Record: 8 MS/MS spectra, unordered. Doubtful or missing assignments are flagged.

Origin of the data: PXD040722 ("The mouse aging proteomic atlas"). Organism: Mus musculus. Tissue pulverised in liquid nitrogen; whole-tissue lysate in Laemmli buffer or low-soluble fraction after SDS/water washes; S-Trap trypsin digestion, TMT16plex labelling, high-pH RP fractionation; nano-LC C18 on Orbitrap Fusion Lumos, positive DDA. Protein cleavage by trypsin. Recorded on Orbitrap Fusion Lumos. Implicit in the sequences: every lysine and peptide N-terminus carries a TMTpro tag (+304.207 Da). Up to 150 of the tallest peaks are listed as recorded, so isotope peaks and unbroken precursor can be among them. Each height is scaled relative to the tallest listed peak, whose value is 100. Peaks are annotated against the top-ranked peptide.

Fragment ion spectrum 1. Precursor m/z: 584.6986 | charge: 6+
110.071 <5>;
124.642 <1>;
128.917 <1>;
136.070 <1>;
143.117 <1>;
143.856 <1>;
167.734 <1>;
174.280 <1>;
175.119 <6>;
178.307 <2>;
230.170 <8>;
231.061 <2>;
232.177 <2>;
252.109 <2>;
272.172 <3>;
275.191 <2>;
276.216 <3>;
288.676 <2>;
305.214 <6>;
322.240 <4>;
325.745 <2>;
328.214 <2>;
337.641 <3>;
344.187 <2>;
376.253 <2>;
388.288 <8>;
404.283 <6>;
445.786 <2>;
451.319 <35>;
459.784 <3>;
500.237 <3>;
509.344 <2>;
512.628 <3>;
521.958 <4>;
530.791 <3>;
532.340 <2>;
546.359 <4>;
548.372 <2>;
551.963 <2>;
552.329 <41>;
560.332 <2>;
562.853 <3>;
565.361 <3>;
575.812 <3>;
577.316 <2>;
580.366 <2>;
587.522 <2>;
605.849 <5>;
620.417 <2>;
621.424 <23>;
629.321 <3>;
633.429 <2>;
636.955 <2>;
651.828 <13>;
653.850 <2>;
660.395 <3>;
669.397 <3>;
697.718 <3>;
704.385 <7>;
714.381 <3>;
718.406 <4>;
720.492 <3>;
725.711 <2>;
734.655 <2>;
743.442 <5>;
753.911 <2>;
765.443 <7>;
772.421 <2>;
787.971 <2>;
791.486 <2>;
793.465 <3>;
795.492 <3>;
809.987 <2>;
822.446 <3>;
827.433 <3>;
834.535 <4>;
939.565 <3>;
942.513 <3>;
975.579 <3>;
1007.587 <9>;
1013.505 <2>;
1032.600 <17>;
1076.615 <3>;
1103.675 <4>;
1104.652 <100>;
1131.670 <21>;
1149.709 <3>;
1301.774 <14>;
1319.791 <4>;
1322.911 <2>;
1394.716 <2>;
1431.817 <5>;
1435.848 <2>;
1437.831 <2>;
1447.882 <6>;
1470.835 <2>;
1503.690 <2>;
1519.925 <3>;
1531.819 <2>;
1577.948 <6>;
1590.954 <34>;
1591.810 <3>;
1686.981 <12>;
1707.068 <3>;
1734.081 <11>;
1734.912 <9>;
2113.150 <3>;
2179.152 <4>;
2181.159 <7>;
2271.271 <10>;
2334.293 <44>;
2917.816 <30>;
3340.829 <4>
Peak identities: no ion series assigned
Assignment: unknown

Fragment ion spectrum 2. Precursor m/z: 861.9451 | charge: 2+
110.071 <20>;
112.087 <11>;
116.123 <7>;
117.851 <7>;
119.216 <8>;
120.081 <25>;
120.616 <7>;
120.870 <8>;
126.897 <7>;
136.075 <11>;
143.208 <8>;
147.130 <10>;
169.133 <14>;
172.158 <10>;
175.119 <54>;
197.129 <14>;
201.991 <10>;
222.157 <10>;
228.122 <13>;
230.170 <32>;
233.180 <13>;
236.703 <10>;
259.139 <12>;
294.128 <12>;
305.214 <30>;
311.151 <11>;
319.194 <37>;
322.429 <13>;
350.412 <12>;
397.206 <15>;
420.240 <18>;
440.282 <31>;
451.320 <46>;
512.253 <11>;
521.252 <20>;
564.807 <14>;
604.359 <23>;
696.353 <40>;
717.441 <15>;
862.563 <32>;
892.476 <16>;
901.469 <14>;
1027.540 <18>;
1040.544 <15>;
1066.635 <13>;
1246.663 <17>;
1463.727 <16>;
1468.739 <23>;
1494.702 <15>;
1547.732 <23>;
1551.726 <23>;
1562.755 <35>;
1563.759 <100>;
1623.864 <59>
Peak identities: no ion series assigned
Assignment: unknown

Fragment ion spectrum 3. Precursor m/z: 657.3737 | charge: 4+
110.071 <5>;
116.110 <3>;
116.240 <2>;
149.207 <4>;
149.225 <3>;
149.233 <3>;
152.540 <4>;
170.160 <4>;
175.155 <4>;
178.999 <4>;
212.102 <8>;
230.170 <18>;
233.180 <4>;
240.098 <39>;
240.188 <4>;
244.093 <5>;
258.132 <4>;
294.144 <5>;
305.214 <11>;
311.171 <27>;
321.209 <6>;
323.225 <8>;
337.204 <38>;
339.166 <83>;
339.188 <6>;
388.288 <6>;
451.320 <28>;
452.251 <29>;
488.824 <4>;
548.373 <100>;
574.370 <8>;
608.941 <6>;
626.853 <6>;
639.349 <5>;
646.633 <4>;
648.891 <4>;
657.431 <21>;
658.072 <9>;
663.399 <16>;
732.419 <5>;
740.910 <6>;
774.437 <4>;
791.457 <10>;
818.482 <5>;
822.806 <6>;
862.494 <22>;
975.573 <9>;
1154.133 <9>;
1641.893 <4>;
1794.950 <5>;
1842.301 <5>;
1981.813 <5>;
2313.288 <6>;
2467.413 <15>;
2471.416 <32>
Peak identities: no ion series assigned
Assignment: unassigned

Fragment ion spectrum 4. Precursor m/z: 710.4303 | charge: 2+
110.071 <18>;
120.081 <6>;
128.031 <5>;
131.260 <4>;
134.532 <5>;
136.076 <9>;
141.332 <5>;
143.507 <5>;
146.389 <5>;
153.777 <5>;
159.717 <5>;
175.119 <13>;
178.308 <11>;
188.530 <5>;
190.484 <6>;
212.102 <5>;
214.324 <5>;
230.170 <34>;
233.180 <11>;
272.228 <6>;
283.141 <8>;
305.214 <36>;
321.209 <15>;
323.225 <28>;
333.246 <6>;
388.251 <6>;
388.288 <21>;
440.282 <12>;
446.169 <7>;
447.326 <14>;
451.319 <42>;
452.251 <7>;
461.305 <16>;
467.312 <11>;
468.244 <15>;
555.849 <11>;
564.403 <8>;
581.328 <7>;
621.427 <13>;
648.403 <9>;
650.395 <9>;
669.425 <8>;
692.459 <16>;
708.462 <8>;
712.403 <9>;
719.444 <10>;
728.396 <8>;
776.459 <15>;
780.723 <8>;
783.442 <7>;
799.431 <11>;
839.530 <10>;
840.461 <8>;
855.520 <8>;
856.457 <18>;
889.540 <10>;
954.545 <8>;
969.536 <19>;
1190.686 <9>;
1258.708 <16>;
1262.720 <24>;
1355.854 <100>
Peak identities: no ion series assigned
Assignment: unassigned

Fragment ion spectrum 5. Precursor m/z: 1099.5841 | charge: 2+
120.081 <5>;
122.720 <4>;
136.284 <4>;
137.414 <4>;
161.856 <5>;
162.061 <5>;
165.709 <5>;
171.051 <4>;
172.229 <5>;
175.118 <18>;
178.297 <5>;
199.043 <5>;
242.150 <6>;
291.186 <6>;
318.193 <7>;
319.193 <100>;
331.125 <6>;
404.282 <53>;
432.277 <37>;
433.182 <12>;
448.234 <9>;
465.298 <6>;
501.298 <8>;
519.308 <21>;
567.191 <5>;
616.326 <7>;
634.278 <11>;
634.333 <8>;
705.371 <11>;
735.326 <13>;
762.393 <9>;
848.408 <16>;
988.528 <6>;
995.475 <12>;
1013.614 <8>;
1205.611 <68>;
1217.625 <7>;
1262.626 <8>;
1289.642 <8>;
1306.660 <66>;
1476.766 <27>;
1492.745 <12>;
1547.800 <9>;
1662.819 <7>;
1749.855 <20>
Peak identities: no ion series assigned
Assignment: not identified

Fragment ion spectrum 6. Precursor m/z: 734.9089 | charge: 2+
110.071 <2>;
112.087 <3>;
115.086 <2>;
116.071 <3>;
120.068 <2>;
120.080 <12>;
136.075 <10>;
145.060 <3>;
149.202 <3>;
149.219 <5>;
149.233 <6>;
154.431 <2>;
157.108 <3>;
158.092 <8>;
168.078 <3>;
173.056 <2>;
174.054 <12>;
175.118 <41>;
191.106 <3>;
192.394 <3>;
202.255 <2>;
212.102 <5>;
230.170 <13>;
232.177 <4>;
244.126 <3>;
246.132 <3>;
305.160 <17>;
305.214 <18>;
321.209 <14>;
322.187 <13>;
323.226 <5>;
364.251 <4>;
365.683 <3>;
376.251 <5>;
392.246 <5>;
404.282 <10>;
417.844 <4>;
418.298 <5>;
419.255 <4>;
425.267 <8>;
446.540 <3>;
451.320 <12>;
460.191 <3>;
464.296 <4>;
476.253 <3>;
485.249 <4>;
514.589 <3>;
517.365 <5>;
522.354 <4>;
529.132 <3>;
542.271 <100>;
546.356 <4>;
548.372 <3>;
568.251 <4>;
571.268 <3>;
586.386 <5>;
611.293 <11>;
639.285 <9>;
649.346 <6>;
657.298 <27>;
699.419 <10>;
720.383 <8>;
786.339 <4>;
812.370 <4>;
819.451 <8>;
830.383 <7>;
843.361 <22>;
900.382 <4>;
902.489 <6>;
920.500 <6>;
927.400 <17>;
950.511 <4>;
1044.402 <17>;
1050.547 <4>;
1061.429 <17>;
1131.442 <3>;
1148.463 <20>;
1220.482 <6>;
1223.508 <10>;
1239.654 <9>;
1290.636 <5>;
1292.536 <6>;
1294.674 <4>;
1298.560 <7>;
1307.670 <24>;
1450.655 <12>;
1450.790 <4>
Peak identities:
R-17 immonium	112.087
F immonium	120.080
y1-18	157.108
y1-17	158.092
y1	175.118
y2-17	305.160
intact tag	305.214
y2	322.187
b1	419.255
b3	649.346
b4	720.383
b5	819.451
b6-18	902.489
b6	920.500
y9	1050.547
Assignment: NTEAVTLNFR
Reliability: 0.85
Close rivals: nothing close
Explained intensity: 21%

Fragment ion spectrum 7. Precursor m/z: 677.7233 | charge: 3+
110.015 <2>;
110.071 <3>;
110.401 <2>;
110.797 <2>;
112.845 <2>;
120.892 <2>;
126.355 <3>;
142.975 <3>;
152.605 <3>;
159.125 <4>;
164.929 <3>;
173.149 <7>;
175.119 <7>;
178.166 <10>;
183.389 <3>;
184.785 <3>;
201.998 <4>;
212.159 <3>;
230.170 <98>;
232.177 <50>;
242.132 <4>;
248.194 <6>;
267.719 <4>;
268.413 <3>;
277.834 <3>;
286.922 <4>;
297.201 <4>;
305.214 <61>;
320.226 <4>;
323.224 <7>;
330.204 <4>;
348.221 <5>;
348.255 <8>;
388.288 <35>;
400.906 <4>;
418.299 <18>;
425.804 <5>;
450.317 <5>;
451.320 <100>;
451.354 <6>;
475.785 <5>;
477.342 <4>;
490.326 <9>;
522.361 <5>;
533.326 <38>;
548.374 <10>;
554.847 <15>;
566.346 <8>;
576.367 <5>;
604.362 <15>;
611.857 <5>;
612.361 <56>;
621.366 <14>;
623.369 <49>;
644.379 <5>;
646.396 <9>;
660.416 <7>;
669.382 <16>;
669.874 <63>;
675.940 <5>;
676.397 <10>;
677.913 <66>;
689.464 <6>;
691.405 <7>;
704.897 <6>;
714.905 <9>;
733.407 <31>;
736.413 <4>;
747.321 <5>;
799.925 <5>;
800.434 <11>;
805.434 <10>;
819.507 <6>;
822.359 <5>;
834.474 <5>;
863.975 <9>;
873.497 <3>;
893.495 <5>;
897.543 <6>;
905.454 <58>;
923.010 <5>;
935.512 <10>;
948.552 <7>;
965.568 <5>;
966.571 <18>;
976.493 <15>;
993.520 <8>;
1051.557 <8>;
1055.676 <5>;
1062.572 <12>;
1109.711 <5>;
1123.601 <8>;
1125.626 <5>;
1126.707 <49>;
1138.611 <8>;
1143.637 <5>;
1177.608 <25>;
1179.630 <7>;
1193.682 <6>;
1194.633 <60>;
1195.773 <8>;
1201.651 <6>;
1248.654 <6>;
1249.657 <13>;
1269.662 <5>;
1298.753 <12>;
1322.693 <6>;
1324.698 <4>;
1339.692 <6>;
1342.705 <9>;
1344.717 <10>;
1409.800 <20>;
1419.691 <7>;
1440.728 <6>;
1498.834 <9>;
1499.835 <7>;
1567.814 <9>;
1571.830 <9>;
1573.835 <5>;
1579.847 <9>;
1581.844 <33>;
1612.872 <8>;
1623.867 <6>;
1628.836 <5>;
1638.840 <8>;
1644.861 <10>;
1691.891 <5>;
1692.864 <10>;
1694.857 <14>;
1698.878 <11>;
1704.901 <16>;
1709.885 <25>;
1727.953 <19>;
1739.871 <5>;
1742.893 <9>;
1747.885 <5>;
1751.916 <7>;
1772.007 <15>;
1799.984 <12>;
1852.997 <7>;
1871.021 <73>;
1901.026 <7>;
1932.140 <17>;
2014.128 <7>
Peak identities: no ion series assigned
Assignment: no reliable match

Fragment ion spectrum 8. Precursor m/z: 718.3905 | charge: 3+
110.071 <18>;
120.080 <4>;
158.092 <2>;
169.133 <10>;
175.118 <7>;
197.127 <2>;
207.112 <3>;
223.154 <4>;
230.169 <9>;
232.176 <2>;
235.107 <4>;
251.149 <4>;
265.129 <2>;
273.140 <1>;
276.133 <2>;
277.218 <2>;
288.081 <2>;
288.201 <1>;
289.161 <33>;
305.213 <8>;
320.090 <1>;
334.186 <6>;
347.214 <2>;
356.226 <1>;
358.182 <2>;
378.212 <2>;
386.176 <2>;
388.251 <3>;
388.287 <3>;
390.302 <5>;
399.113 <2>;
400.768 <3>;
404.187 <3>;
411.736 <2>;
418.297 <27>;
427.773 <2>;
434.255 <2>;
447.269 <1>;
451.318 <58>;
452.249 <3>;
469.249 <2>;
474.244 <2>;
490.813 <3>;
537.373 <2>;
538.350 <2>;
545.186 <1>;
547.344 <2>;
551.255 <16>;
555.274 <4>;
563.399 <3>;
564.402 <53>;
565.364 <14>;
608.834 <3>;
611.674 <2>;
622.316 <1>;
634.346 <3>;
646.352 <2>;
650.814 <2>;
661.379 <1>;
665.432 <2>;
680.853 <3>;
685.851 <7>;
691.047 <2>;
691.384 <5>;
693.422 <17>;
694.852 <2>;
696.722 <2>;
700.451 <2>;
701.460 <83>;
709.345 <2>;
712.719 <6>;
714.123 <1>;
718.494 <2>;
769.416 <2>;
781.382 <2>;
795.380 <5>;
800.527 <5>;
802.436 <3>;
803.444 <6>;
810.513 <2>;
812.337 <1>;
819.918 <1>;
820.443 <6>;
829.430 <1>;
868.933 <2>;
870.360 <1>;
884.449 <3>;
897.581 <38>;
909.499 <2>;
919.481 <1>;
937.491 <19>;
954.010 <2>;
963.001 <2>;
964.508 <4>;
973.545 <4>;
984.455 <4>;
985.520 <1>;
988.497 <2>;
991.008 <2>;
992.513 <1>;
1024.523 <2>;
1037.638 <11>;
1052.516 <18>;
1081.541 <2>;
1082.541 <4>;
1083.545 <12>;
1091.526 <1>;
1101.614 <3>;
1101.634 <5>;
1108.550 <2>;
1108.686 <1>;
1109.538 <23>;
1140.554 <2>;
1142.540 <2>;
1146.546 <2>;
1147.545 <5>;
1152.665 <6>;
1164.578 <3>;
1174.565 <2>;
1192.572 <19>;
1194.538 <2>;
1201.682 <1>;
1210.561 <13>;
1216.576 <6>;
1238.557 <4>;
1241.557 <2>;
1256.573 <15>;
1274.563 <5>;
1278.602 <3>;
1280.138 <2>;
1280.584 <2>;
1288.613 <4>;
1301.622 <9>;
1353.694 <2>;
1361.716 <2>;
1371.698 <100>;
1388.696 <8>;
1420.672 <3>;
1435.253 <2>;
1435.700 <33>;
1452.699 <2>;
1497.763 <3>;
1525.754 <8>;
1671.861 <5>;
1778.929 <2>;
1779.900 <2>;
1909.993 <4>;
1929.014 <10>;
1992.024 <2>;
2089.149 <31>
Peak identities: no ion series assigned
Assignment: none found